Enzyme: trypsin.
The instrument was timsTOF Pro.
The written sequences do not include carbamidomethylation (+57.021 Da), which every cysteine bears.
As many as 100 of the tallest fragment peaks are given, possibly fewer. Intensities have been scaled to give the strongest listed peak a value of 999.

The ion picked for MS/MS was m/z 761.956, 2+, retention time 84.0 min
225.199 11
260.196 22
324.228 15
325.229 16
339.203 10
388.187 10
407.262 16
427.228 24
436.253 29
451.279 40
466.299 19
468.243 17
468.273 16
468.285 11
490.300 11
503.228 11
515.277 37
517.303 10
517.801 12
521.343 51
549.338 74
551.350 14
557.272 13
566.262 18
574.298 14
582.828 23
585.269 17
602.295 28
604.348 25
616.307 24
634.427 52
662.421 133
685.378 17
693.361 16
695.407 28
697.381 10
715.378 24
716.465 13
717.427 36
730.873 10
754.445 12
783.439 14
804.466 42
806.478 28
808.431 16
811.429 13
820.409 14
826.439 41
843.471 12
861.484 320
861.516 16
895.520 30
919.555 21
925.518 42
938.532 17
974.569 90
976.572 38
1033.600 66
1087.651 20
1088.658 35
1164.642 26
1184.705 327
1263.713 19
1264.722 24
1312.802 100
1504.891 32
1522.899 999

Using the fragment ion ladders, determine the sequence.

With a charge of 2+, the precursor at m/z 761.956 amounts to 1521.897 Da as a neutral molecule.

Beginning at water plus a proton (19.018), read the y ions from the C-terminus:
y2 260.196: +241.178 = tentatively K + L/I, order unknown
y4 490.300: +230.104 = tentatively E + T, or M + V, order unknown
y5 604.348: +114.048 = N
y6 717.427: +113.079 = L/I
y7 804.466: +87.039 = S
y8 861.484: +57.018 = G
y9 974.569: +113.085 = L/I
y10 1087.651: +113.082 = L/I
y11 1184.705: +97.054 = P
y12 1312.802: +128.097 = K
How far from the last y ion to MH+? 210.10 = an unresolved gap

The b series is read from the N-terminus and starts from a proton (1.007):
b? 339.203: +338.196 = an unresolved gap
b? 436.253: +97.050 = P
b? 549.338: +113.085 = L/I
b? 662.421: +113.083 = L/I
b? 806.478: +144.057 = tentatively G + S, order unknown
b? 919.555: +113.077 = L/I
b? 1033.600: +114.045 = N
b? 1164.642: +131.042 = M
b? 1263.713: +99.071 = V
How far from the last b ion to MH+ minus water? 241.18 = tentatively K + L/I, order unknown

Together the steps give <gap 210.10>KPLLGSLNMV<gap 241.178>, with each open stretch written as its mass. L stands for leucine or isoleucine, which have the same mass.

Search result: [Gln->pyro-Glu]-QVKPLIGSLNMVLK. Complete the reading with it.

Gap 210.10 -> [Gln->pyro-Glu]-QV (210.100)
Gap 241.178 -> LK (241.179)
The peptide's calculated mass is 1521.895 Da.

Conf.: near certain
Annotation:
260.196  y2
324.228  int PLI
339.203  b3
436.253  b4
451.279  b9-H2O^2
490.300  y4
517.303  b10^2
517.801  b10^2 iso1
521.343  a5
549.338  b5
582.828  b11^2
604.348  y5
634.427  a6
662.421  b6
717.427  y6
804.466  y7
806.478  b8
843.471  y8-H2O
861.484  y8
919.555  b9
974.569  y9
1033.600  b10
1087.651  y10
1164.642  b11
1184.705  y11
1263.713  b12
1264.722  b12 iso1
1312.802  y12
1522.899  precursor